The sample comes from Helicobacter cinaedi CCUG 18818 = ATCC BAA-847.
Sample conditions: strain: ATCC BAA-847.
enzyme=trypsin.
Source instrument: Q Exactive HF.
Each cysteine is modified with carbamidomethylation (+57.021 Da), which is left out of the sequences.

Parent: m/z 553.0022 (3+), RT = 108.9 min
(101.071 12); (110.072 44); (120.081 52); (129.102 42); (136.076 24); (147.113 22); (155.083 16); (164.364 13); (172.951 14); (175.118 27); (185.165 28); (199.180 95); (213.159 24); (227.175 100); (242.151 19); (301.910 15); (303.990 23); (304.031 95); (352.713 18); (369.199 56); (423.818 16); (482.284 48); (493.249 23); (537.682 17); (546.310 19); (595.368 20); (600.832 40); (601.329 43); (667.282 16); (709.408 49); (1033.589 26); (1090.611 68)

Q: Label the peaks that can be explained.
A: 175.118: y1 | 369.199: y3 | 482.284: y4 | 595.368: y5 | 709.408: y6 | 1033.589: y9 | 1090.611: y10 | 227.175: b2 | 601.329: y11-NH3++ | 199.180: a2 | 155.083: int. GP | 185.165: int. LV-CO | 213.159: int. LV | 242.151: int. IQ | 101.071: Imm-Q | 110.072: Imm-H

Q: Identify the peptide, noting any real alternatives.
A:
* ILVIQGPNLNILGHR 99%

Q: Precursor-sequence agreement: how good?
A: The theoretical value, m/z 553.0018, yields a relative error of +0.8 ppm.

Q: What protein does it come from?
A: 3-dehydroquinate dehydratase (aroQ, A0AAI8MH85), residues 3 to 17.

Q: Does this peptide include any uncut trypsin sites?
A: None were missed.

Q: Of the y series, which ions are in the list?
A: y1, y3, y4, y5, y6, y9 and y10.